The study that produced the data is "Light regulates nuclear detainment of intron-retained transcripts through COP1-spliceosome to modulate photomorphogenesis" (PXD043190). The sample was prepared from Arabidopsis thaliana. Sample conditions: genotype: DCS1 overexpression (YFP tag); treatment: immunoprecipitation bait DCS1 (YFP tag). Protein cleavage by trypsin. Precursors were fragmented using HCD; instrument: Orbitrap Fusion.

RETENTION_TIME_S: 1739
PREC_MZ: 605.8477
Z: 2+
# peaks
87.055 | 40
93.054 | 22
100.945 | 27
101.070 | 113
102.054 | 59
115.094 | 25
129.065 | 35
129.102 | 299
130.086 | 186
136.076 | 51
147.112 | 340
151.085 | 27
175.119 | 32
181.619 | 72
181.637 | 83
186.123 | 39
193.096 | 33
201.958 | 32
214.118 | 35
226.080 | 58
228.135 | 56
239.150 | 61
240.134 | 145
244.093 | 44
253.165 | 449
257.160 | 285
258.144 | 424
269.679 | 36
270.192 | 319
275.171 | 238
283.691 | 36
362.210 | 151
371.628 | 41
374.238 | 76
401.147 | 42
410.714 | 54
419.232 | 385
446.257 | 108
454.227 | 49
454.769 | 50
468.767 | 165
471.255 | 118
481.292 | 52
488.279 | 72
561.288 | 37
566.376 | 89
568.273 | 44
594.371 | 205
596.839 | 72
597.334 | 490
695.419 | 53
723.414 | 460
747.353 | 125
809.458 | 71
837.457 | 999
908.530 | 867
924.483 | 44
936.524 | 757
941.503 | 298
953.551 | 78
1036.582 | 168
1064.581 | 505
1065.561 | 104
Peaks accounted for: 147.112: y1+ +K, 275.171: y2+ +Q, 374.238: y3+ +V, 488.279: y4+ +N, 941.503: y8+, 471.255: y8++, 270.192: b2+ +LR, 481.292: b4+ +PN, 594.371: b5+ +L, 723.414: b6+ +E, 362.210: b6++, 837.457: b7+ +N, 419.232: b7++, 936.524: b8+ +V, 468.767: b8++, 1064.581: b9+ +Q, 129.102: y1-H2O+, 130.086: y1-NH3+, 257.160: y2-H2O+, 258.144: y2-NH3+, 924.483: y8-NH3+, 253.165: b2-NH3+, 410.714: b7-NH3++, 566.376: a5+, 695.419: a6+, 809.458: a7+, 908.530: a8+, 1036.582: a9+, 596.839: parent-H2O++, 597.334: parent-NH3++, 186.123: internal-NV-CO, 214.118: internal-NV, 226.080: internal-EN-H2O, 228.135: internal-NL, 244.093: internal-EN, 454.227: internal-PNLE, 568.273: internal-PNLEN, 87.055: imm. N, 101.070: imm. Q, 102.054: imm. E
Best hit: LRPNLENVQK [confident, 99%]
Modifications: none
Formula: C52H91N17O16
Mass error: -1.8 ppm
Bonds covered: 7 of 9
Measured neutral mass: 1209.681 Da